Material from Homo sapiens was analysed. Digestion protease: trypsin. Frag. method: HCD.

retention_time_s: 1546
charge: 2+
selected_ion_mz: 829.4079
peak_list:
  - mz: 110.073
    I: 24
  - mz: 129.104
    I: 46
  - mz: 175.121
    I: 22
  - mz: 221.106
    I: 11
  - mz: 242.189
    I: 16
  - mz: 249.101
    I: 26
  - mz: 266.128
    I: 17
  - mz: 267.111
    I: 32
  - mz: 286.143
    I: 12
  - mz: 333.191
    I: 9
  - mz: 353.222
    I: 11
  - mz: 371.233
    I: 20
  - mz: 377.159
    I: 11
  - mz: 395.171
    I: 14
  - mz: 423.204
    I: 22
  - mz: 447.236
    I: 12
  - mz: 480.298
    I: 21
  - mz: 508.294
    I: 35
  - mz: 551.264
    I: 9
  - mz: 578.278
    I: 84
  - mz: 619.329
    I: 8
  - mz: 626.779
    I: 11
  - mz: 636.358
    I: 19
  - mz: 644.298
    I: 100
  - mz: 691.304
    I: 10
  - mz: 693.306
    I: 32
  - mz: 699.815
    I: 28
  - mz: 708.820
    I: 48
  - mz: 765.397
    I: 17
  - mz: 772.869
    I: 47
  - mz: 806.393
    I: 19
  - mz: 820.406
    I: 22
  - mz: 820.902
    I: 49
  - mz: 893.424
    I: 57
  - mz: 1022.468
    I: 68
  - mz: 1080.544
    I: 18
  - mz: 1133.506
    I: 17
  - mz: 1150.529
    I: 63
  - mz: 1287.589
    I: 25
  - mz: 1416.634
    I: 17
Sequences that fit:
  IKEHQESLDMNSAR (0.99)
Elemental formula: C67H112N22O25S | Precursor mass error: +7.4 ppm | Intensity explained: 89% | Organism: Homo sapiens | Measured neutral mass: 1656.801 Da | Order not fixed by the main ion series: S12-A13
Fragment ions: 110.073 [imm(H)] | 175.121 [y1] | 242.189 [b2] | 249.101 [internal EH-H2O] | 266.128 [internal HQ] | 267.111 [internal EH] | 333.191 [y3] | 353.222 [b3-H2O] | 371.233 [b3] | 377.159 [internal EHQ-H2O] | 395.171 [internal EHQ] | 447.236 [y4] | 480.298 [a4] | 508.294 [b4] | 578.278 [y5] | 619.329 [b5-NH3] | 636.358 [b5] | 644.298 [y11++] | 693.306 [y6] | 699.815 [y12-H2O++] | 708.820 [y12++] | 765.397 [b6] | 772.869 [y13++] | 806.393 [y7] | 820.406 [prec-H2O++] | 820.902 [prec-NH3++] | 893.424 [y8] | 1022.468 [y9] | 1080.544 [b9] | 1133.506 [y10-NH3] | 1150.529 [y10] | 1287.589 [y11] | 1416.634 [y12]